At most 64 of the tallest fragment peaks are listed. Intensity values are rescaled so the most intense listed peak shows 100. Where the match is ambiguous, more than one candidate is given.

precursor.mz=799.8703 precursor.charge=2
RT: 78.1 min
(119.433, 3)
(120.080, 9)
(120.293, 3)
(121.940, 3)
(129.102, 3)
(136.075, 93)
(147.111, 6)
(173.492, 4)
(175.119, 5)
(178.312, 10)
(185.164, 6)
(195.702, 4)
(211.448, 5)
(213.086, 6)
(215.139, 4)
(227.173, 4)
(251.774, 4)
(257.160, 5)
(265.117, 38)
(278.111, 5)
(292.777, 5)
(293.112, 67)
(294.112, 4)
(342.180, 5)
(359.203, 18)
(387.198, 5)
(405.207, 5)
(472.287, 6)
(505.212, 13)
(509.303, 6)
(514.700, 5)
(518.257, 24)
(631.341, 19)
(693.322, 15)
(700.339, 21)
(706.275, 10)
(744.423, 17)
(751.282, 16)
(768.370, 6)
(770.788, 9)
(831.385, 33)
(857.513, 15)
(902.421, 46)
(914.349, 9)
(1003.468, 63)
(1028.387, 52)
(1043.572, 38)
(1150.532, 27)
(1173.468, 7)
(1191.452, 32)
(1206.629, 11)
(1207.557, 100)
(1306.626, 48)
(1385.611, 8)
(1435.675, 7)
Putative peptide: YEVGFTAMC(nem)LPSR
Reliability: firm
Modified residues: N-ethylmaleimide on C9; Theoretical neutral mass: 1597.7269 Da; Precursor mass error: -0.5 ppm; Explained intensity: 59%; Backbone bonds with an ion: 11 of 12; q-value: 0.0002; Measured neutral mass: 1597.726 Da; Stretches of unproven order: P11-S12
Labelled peaks:
  120.080 immonium F
  136.075 immonium Y
  175.119 y1+
  265.117 a2+
  293.112 b2+
  342.180 y3-NH3+
  359.203 y3+
  472.287 y4+
  700.339 y5+
  831.385 y6+
  902.421 y7+
  1003.468 y8+
  1150.532 y9+
  1207.557 y10+
  1306.626 y11+
  1435.675 y12+

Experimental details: Species in the dataset: Yarrowia lipolytica and Rhodotorula toruloides. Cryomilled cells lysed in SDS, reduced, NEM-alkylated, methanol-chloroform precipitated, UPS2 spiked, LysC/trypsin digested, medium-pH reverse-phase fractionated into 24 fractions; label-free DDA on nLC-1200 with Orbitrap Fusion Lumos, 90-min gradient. Experimental condition: strain: IFO0880; material: cells; method: label-free data-dependent acquisition, Orbitrap Fusion Lumos. Proteolysis was carried out with trypsin. Precursors were fragmented using HCD.